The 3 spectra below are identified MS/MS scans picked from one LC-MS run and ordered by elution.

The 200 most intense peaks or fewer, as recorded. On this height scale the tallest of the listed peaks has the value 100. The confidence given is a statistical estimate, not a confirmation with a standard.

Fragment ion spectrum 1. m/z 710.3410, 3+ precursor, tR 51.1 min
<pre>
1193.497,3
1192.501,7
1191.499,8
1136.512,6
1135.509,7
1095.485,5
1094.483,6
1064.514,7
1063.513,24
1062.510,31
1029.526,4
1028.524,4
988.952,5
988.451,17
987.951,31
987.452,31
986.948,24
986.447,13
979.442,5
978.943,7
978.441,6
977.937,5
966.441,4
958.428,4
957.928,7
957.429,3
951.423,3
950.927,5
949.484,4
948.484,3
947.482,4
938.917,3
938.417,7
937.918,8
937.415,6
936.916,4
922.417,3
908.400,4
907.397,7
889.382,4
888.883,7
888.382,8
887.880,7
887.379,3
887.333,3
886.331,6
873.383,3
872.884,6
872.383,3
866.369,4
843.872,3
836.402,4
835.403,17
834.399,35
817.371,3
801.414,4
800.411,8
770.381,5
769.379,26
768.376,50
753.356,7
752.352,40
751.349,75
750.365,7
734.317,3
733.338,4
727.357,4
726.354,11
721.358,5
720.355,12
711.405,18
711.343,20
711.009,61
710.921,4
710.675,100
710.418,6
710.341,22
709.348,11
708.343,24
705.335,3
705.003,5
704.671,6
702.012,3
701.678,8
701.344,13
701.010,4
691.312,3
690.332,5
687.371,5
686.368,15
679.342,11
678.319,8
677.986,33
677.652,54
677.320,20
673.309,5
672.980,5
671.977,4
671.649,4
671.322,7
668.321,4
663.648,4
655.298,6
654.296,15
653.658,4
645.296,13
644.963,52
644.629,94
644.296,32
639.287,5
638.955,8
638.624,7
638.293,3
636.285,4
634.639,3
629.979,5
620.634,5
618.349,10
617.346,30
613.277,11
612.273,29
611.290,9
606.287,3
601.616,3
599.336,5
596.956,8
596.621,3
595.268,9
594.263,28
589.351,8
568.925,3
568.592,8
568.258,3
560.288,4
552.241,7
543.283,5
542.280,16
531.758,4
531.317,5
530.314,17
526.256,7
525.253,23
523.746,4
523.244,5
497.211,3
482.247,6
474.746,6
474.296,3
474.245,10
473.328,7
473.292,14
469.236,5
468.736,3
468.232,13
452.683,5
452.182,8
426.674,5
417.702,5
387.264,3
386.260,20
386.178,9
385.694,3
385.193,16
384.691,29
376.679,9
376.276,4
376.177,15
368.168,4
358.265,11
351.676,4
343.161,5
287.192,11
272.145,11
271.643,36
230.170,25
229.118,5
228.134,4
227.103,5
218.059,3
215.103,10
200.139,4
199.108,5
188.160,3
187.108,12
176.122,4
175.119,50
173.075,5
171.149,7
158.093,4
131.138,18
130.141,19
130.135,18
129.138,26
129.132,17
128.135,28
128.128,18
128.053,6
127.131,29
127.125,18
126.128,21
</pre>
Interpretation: [+229.1629]-GVSGSCNIDVVCPEGNGHR
Reliability: strong
Source protein: Lysyl endopeptidase (Q7M135) | Residues: 1-19
Peak annotations: 175.119 (y1) | 834.399 (b7) | 1062.510 (b9) | 617.346 (b5) | 127.131 (reporter ion) | 128.135 (reporter ion) | 129.138 (reporter ion) | 230.170 (tag ion) | 1063.513 (b9 M+1) | 525.253 (y10-H2O^2+) | 710.341 (parent^3+) | 126.128 (reporter ion) | 386.260 (b2) | 130.141 (reporter ion) | 127.125 (reporter ion) | 131.138 (reporter ion) | 130.135 (reporter ion) | 128.128 (reporter ion) | 835.403 (b7 M+1) | 530.314 (b4) | 129.132 (reporter ion) | 473.292 (b3) | 720.355 (b6) | 287.192 (b1) | 358.265 (a2) | 618.349 (b5 M+1) | 589.351 (a5) | 1064.514 (b9 M+2) | 872.884 (y17^2+ M+1) | 704.671 (parent-NH3^3+) | 426.674 (y8-NH3^2+) | 343.161 (int NID) | 721.358 (b6 M+1) | 531.317 (b4 M+1) | 705.003 (parent-NH3^3+ M+1) | 599.336 (b5-H2O) | 836.402 (b7 M+2) | 947.482 (b8) | 176.122 (y1 M+1) | 158.093 (y1-NH3) | 387.264 (b2 M+1) | 474.296 (b3 M+1) | 872.383 (y17^2+) | 948.484 (b8 M+1) | 873.383 (y17^2+ M+2) | 705.335 (parent-NH3^3+ M+2) | 817.371 (b7-NH3)

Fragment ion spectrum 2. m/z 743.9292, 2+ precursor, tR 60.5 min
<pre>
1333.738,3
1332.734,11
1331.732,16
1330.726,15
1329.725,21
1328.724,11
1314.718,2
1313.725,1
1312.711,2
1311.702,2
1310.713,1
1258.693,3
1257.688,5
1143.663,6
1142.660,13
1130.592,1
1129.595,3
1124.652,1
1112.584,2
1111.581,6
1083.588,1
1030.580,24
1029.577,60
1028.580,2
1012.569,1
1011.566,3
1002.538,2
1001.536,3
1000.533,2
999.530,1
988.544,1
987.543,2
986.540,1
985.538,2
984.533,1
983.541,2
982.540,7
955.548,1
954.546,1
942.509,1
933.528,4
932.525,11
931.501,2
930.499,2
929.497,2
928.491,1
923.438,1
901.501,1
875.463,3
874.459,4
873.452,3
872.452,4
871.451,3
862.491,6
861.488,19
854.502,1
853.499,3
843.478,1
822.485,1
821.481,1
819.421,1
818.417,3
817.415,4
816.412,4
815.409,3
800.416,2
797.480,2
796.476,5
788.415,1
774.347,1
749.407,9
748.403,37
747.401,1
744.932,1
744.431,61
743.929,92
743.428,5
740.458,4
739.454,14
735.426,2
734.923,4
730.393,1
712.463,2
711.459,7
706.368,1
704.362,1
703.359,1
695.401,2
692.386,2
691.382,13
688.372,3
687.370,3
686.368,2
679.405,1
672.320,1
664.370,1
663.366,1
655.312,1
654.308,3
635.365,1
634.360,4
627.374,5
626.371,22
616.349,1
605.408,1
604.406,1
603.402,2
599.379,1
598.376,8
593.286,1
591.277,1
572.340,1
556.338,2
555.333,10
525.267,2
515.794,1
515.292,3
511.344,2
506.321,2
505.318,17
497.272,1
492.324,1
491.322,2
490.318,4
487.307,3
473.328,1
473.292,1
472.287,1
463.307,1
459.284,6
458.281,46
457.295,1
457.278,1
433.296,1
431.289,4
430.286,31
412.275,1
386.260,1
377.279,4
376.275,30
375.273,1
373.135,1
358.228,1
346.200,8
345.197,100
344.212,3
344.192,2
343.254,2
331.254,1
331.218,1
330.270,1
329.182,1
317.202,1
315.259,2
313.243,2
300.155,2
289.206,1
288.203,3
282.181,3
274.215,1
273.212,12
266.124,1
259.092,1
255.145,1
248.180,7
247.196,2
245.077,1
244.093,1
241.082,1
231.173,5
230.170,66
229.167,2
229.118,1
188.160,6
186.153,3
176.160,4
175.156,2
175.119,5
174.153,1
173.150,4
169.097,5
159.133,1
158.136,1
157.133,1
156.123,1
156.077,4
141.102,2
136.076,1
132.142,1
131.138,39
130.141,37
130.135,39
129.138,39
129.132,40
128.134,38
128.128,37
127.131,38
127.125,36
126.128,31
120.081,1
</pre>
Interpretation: (tmt)-DLPALGGEEK(tmt)
Reliability: very strong
Modifications: a TMT 6/10/11-plex tag on the N-terminus and a TMT 6/10/11-plex tag on K10 | Monoisotopic mass: 1485.8445 Da | Bond coverage: 9 of 9 | Source protein: LP18708p (nocte, Q9W2U7) | Residues: 1270-1279
Peak annotations: 345.197 (b1) | 743.929 (parent^2+) | 230.170 (tag ion) | 744.431 (parent^2+ M+1) | 1029.577 (y8) | 458.281 (b2) | 129.132 (reporter ion) | 129.138 (reporter ion) | 131.138 (reporter ion) | 130.135 (reporter ion) | 128.134 (reporter ion) | 127.131 (reporter ion) | 748.403 (y5) | 130.141 (reporter ion) | 128.128 (reporter ion) | 127.125 (reporter ion) | 126.128 (reporter ion) | 430.286 (a2) | 376.275 (y1) | 1030.580 (y8 M+1) | 626.371 (b4) | 861.488 (y6) | 505.318 (y2) | 739.454 (b5) | 1142.660 (y9) | 691.382 (y4) | 932.525 (y7) | 555.333 (b3) | 749.407 (y5 M+1) | 346.200 (b1 M+1) | 598.376 (a4) | 982.540 (b8) | 711.459 (a5) | 459.284 (b2 M+1) | 1143.663 (y9 M+1) | 1111.581 (b9) | 862.491 (y6 M+1) | 796.476 (b6) | 231.173 (tag ion M+1) | 627.374 (b4 M+1) | 169.097 (int PA) | 740.458 (b5 M+1) | 431.289 (a2 M+1) | 634.360 (y3) | 933.528 (y7 M+1) | 377.279 (y1 M+1) | 734.923 (parent-H2O^2+) | 282.181 (int LPA) | 1011.566 (y8-H2O) | 853.499 (b7) | 515.292 (y8^2+) | 487.307 (y2-H2O) | 525.267 (int PALGGE) | 692.386 (y4 M+1) | 506.321 (y2 M+1) | 1112.584 (b9 M+1) | 983.541 (b8 M+1) | 141.102 (int PA-CO) | 556.338 (b3 M+1) | 712.463 (a5 M+1) | 735.426 (parent-H2O^2+ M+1) | 797.480 (b6 M+1) | 599.379 (a4 M+1) | 1124.652 (y9-H2O) | 954.546 (a8) | 730.393 (y5-H2O) | 1083.588 (a9) | 244.093 (int GGE) | 854.502 (b7 M+1) | 132.142 (reporter ion M+1) | 616.349 (y3-H2O) | 259.092 (int EE) | 515.794 (y8^2+ M+1) | 744.932 (parent^2+ M+2) | 1012.569 (y8-H2O M+1) | 317.202 (a1) | 373.135 (int GGEE) | 955.548 (a8 M+1) | 843.478 (y6-H2O) | 241.082 (int EE-H2O) | 635.365 (y3 M+1)

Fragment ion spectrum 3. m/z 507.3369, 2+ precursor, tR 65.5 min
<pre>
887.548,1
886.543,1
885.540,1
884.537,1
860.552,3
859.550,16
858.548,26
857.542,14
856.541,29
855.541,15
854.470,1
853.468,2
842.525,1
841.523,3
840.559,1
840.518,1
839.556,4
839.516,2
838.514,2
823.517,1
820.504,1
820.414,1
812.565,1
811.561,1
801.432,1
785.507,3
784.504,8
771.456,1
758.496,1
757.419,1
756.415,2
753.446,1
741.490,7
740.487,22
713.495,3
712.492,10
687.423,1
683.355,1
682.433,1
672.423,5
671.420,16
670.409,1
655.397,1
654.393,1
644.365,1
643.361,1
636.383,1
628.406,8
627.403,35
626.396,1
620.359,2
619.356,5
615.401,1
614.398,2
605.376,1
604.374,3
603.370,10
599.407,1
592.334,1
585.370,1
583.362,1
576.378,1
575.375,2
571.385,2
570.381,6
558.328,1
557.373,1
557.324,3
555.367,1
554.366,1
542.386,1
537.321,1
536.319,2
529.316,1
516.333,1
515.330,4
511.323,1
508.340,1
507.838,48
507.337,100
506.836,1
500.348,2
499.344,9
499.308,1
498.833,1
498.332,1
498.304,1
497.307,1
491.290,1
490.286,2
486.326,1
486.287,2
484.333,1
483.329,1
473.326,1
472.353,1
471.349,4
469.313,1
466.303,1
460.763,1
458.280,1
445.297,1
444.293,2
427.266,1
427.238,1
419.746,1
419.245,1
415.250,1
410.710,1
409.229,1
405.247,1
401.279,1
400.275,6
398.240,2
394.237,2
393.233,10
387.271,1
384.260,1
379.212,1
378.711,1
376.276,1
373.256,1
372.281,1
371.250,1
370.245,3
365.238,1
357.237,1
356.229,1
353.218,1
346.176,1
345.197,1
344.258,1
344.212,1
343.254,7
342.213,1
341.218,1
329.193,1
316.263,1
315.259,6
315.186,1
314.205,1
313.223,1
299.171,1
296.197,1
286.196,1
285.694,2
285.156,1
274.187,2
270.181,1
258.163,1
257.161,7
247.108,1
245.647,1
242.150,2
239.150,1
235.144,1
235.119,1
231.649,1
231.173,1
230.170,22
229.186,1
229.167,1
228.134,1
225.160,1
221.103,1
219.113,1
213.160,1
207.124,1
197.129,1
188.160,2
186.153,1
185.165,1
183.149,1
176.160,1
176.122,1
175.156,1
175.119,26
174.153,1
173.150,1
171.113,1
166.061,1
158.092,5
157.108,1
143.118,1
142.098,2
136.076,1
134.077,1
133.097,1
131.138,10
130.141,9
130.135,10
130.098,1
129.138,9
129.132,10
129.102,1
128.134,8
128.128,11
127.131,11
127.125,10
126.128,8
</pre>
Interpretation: (tmt)-LGVAGLVR
Reliability: very strong
Modifications: a TMT 6/10/11-plex tag on the N-terminus | Monoisotopic mass: 1012.6596 Da | Bond coverage: 7 of 7
Peak annotations: 507.337 (parent^2+) | 507.838 (parent^2+ M+1) | 627.403 (b5) | 175.119 (y1) | 230.170 (tag ion) | 740.487 (b6) | 671.420 (y7) | 127.131 (reporter ion) | 128.128 (reporter ion) | 130.135 (reporter ion) | 712.492 (a6) | 127.125 (reporter ion) | 129.132 (reporter ion) | 131.138 (reporter ion) | 129.138 (reporter ion) | 499.344 (b3) | 130.141 (reporter ion) | 628.406 (b5 M+1) | 126.128 (reporter ion) | 128.134 (reporter ion) | 257.161 (y2-NH3) | 343.254 (b1) | 741.490 (b6 M+1) | 570.381 (b4) | 315.259 (a1) | 400.275 (b2) | 672.423 (y7 M+1) | 158.092 (y1-NH3) | 471.349 (a3) | 515.330 (y5) | 839.556 (b7) | 713.495 (a6 M+1) | 370.245 (y3-NH3) | 444.293 (y4) | 274.187 (y2) | 242.150 (int AGL) | 614.398 (y6) | 571.385 (b4 M+1) | 500.348 (b3 M+1) | 811.561 (a7) | 840.559 (b7 M+1) | 341.218 (int VAGL) | 498.332 (parent-H2O^2+) | 508.340 (parent^2+ M+2) | 427.266 (y4-NH3) | 176.122 (y1 M+1) | 498.304 (y5-NH3) | 285.156 (int GVAG) | 231.173 (tag ion M+1) | 654.393 (y7-NH3) | 185.165 (int LV-CO) | 387.271 (y3) | 516.333 (y5 M+1) | 270.181 (int GLV) | 171.113 (int VA) | 542.386 (a4) | 599.407 (a5) | 157.108 (y1-H2O) | 498.833 (parent-H2O^2+ M+1) | 228.134 (int GVA) | 401.279 (b2 M+1) | 344.258 (b1 M+1) | 316.263 (a1 M+1) | 213.160 (int LV) | 258.163 (y2-NH3 M+1) | 472.353 (a3 M+1) | 812.565 (a7 M+1) | 143.118 (int VA-CO) | 655.397 (y7-NH3 M+1) | 371.250 (y3-NH3 M+1) | 499.308 (y5-NH3 M+1) | 445.297 (y4 M+1) | 615.401 (y6 M+1) | 372.281 (a2)

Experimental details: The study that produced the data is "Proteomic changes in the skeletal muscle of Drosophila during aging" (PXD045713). Sample source (organism): Drosophila melanogaster. The study asks how the skeletal muscle proteome of Drosophila changes with age, as part of work on the ubiquitin-conjugating enzyme UBE2D/eff in proteostasis. Thoraces from young (1-week) and old (8-week) male w1118 flies (5 biological replicates each) were TMT-labelled, pooled and fractionated, so every run holds all samples. Sample conditions: run type: fraction series; strain: w1118; material: thorax (skeletal muscle), male; mixed conditions: age 1 week and 8 weeks; fraction: 10. The digestion used trypsin. Acquisition details: instrument Orbitrap Fusion, fragmentation HCD.